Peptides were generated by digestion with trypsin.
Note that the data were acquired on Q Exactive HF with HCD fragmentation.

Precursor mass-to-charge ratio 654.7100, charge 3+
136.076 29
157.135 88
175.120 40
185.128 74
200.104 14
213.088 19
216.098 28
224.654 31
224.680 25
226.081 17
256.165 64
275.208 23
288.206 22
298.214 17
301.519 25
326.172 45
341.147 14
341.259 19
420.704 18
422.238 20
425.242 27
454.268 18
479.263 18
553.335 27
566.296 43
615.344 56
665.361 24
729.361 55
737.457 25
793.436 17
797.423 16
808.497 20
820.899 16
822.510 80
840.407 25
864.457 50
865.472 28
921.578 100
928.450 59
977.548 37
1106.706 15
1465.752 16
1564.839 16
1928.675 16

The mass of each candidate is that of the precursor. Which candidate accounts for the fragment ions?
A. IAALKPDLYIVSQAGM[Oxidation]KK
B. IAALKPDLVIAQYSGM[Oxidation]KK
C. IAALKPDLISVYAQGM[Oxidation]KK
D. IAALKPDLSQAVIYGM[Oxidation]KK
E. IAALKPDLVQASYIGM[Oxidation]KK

Option B.

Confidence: 99%
Identified fragments: 275.21: y2 | 422.24: y3 | 479.26: y4 | 566.30: y5 | 729.36: y6 | 928.45: y8 | 1465.75: y13 | 797.42: y14++ | 185.13: b2 | 256.17: b3 | 822.51: b8 | 921.58: b9 | 665.36: y6-CH4SO | 840.41: y7-NH3 | 420.70: y7-NH3++ | 864.46: y8-CH4SO | 157.14: a2 | 200.10: internal-AQ | 213.09: internal-PD | 326.17: internal-PDL | 425.24: internal-PDLV | 454.27: internal-LKPD | 136.08: imm. Y